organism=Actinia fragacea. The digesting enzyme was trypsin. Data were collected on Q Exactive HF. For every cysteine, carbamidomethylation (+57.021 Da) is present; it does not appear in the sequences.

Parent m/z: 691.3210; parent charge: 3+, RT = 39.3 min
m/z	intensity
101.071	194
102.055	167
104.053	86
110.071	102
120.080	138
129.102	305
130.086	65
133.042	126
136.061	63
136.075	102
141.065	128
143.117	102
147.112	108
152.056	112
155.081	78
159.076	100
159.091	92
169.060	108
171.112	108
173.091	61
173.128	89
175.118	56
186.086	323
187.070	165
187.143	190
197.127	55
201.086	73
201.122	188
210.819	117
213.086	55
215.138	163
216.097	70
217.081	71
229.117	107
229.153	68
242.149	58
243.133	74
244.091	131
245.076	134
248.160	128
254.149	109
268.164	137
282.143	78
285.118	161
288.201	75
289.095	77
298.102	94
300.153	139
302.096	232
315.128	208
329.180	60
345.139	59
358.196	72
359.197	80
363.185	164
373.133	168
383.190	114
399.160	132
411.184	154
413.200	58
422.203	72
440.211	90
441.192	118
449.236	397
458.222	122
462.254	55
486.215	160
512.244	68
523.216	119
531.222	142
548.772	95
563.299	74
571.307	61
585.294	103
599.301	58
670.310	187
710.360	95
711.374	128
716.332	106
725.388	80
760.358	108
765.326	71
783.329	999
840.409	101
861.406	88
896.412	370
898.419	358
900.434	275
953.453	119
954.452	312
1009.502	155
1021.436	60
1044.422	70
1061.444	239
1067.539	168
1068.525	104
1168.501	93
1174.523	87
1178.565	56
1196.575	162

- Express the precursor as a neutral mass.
  Neutral mass = 3 × (m/z − 1.00728) = 2070.941 Da.

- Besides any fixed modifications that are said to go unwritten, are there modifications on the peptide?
  None to report.

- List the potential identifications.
  KAEQQMCQGILDGTLNHE, probability 0.99

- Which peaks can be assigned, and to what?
  y2 285.118, y3 399.160, y4 512.244, y6 670.310, y8 898.419, y10 1068.525, y11 1196.575, b3 329.180, b5 585.294, b6 716.332, b9 1061.444, b9(2+) 531.222, b10 1174.523, y11-H2O 1178.565, b4-NH3 440.211, b9-NH3 1044.422, immonium Q 101.071, immonium E 102.055, immonium M 104.053, immonium H 110.071, immonium C(cam) 133.042